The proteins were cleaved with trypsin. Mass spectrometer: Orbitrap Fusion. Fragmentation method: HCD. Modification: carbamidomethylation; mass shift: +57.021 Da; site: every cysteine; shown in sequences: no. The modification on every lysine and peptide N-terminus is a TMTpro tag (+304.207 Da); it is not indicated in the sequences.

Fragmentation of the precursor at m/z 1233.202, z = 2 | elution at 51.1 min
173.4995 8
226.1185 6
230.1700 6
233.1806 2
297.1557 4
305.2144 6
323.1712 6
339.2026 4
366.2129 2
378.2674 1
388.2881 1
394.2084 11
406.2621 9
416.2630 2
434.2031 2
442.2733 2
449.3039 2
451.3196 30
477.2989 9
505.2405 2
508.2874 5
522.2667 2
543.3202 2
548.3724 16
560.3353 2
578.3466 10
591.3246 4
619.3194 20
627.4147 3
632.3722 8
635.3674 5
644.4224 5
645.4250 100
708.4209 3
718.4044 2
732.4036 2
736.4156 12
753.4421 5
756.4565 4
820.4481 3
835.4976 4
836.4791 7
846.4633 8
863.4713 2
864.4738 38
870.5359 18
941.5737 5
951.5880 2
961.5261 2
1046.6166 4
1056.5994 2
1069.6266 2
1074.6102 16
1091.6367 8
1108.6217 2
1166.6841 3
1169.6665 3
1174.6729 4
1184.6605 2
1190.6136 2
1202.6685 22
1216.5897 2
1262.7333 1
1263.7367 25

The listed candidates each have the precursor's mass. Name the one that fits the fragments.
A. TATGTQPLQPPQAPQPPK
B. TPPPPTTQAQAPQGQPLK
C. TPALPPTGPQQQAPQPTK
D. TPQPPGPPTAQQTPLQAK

It's A: TATGTQPLQPPQAPQPPK.

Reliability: 0.99
Fragment matches: 451.3196: y1 +K, 548.3724: y2 +P, 645.4250: y3 +P, 870.5359: y5 +PQ, 941.5737: y6 +A, 1069.6266: y7 +Q, 1166.6841: y8 +P, 1263.7367: y9 +P, 632.3722: y9++, 406.2621: b1 +T, 477.2989: b2 +A, 578.3466: b3 +T, 635.3674: b4 +G, 736.4156: b5 +T, 864.4738: b6 +Q, 961.5261: b7 +P, 1074.6102: b8 +L, 1202.6685: b9 +Q, 627.4147: y3-H2O, 756.4565: y4-NH3, 560.3353: b3-H2O, 718.4044: b5-H2O, 846.4633: b6-H2O, 1056.5994: b8-H2O, 1184.6605: b9-H2O, 378.2674: a1, 449.3039: a2, 708.4209: a5, 836.4791: a6, 1046.6166: a8, 1174.6729: a9, 226.1185: int. QP, 297.1557: int. PQA, 323.1712: int. QPP, 339.2026: int. QPL, 394.2084: int. PPQA, 522.2667: int. PQAPQ, 619.3194: int. PPQAPQ, 305.2144: whole tag